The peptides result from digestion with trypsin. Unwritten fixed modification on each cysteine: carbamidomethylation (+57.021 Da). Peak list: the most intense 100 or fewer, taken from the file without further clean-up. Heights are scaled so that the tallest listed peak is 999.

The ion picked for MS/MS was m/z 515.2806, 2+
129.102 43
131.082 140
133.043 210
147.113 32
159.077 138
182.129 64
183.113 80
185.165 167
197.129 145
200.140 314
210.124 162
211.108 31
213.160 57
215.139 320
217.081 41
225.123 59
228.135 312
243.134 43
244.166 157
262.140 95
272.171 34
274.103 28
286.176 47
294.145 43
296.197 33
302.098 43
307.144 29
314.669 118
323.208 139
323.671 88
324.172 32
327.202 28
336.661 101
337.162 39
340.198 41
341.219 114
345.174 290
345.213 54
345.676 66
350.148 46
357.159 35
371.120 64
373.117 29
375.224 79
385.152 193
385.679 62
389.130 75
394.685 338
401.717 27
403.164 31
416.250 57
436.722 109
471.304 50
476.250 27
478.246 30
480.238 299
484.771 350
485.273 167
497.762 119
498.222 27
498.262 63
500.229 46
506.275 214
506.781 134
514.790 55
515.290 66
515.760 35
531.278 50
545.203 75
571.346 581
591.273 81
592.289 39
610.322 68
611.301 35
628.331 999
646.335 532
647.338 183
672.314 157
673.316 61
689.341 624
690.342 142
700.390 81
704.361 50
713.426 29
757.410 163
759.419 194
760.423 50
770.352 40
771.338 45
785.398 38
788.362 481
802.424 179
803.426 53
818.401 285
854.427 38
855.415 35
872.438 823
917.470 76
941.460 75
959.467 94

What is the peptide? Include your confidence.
{"QVIPNK[Carbamyl]CK": "highly likely"}

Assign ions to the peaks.
  129.102 y1-H2O
  133.043 imm. C(cam)
  147.113 y1
  200.140 a2
  210.124 b2-H2O
  211.108 b2-NH3
  228.135 b2
  307.144 y2
  323.208 b3-H2O
  336.661 y5-NH3²⁺
  337.162 y5-NH3²⁺ M+1
  341.219 b3
  345.174 y5²⁺
  345.676 y5²⁺ M+1
  401.717 y6²⁺
  478.246 y3
  506.275 precursor-H2O²⁺
  506.781 precursor-H2O²⁺ M+1
  592.289 y4
  672.314 y5-NH3
  673.316 y5-NH3 M+1
  689.341 y5
  690.342 y5 M+1
  785.398 y6-NH3
  802.424 y6
  803.426 y6 M+1

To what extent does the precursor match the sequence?
The calculated m/z is 515.2791, so the error is +2.9 ppm.

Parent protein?
Reductive dehalogenase (DA01_08075, A0A0V8LXD7), residues 238 to 245; it is shared, with other genes numbering 1.

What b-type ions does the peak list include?
b2 and b3.